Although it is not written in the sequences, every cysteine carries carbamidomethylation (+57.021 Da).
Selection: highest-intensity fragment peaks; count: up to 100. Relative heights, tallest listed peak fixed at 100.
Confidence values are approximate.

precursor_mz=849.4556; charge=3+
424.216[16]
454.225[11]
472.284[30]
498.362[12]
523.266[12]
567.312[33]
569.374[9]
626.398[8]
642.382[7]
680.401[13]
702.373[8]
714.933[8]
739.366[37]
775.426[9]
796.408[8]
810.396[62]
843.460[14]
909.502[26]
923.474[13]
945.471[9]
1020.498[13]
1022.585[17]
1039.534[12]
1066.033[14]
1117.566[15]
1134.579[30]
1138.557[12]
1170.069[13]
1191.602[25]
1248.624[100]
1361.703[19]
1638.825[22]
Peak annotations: 424.216 = y3, 567.312 = internal-PLENI, 680.401 = internal-PLENIL, 739.366 = y6, 796.408 = b8, 810.396 = y7, 843.460 = prec-H2O^3, 909.502 = b9, 923.474 = y8, 1020.498 = y9-NH3, 1022.585 = b10, 1117.566 = y10-NH3, 1134.579 = y10, 1191.602 = y11, 1248.624 = y12, 1361.703 = y13
Sequences that fit: {"ATGIPLENILYLGGPNIASEVYNK": "90%"}
PTMs: none
Elemental formula: C116H184N28O36
Theoretical neutral mass: 2545.3428 Da
Precursor mass error: +0.9 ppm
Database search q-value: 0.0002
Neutral mass: 2545.345 Da
Residues the ladder does not order: A1-N8, P15-N16, S19-V21, Y22-K24

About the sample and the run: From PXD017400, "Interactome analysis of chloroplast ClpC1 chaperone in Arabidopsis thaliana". Organism of origin: Arabidopsis thaliana. Recorded for this sample: material: rosette leaf, StrepTactin affinity eluate. The digestion used trypsin. Instrument used: Q Exactive.